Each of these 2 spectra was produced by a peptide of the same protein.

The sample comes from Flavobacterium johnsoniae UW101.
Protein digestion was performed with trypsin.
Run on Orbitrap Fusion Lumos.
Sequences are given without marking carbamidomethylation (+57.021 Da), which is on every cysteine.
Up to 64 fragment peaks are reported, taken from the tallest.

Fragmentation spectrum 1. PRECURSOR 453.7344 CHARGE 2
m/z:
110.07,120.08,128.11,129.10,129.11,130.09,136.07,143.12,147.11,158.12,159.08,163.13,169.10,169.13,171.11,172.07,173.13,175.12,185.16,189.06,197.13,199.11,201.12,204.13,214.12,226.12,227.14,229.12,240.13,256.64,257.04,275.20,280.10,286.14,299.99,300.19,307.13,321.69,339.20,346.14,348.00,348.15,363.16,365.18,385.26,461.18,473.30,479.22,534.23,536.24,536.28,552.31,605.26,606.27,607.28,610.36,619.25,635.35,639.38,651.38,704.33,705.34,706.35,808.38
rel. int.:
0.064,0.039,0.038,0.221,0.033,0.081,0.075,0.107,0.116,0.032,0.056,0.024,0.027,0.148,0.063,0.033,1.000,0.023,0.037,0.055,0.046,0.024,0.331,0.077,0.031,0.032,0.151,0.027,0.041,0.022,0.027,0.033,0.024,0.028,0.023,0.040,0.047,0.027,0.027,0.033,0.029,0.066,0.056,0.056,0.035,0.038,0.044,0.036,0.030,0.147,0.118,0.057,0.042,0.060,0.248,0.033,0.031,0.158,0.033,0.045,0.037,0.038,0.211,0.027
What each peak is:
y1: 147.11
y2: 365.18
y3: 479.22
y4: 536.24
y5: 607.28
y6: 706.35
b2: 201.12
b3: 300.19
y1-H2O: 129.10
y1-NH3: 130.09
y2-NH3: 348.15
a2: 173.13
int. VA-CO: 143.12
int. VA: 171.11
int. GN: 172.07
int. AGNW(diox): 461.18
Match: SIVAGNW(diox)K - 0.90

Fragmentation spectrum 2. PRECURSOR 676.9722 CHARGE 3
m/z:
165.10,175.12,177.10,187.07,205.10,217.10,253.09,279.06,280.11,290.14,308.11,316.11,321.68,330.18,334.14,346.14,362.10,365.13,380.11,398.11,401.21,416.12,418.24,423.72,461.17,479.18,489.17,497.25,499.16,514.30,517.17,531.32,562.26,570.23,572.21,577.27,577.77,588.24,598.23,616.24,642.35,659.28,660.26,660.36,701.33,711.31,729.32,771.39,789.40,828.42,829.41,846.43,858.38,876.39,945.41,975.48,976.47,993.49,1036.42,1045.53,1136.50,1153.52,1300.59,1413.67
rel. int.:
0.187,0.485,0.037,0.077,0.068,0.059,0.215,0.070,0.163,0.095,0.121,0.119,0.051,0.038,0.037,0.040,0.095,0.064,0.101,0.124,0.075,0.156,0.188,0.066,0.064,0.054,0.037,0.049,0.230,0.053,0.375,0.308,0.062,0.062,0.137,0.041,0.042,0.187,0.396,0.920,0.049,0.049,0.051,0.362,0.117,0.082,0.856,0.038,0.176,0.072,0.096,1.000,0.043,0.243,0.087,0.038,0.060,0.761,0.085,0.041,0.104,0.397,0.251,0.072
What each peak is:
y1: 175.12
y2: 290.14
y3: 418.24
y4: 531.32
y5: 660.36
y6: 789.40
y7: 846.43
y7(2+): 423.72
y8: 993.49
y8(2+): 497.25
y9: 1153.52
y9(2+): 577.27
y10: 1300.59
y11: 1413.67
b2: 253.09
b3: 416.12
b4: 517.17
b5: 616.24
b6: 729.32
b7: 876.39
b8: 1036.42
y3-NH3: 401.21
y4-NH3: 514.30
y5-H2O: 642.35
y5-H2O(2+): 321.68
y6-H2O: 771.39
y7-H2O: 828.42
y7-NH3: 829.41
y8-H2O: 975.48
y8-NH3: 976.47
y9-NH3: 1136.50
b3-H2O: 398.11
b4-H2O: 499.16
b5-H2O: 598.23
b6-H2O: 711.31
b7-H2O: 858.38
a4: 489.17
a5: 588.24
a6: 701.33
int. FG-CO: 177.10
int. GE: 187.07
int. FG: 205.10
int. DM(diox): 279.06
int. FC-CO: 280.11
int. FC: 308.11
int. GEE: 316.11
int. FGE: 334.14
int. DM(diox)T-H2O: 362.10
int. CFG: 365.13
int. DM(diox)T: 380.11
int. DM(diox)TV: 479.18
y9(2+) 13C: 577.77
Match: HDM(diox)TVIFCFGEELKDR - 0.90

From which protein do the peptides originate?
Triosephosphate isomerase (tpiA, A5FE44).

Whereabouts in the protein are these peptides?
SIVAGNWK (4-11), HDMTVIFCFGEELKDR (119-134).

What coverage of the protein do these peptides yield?
Out of 250 residues, 24; that is 10%.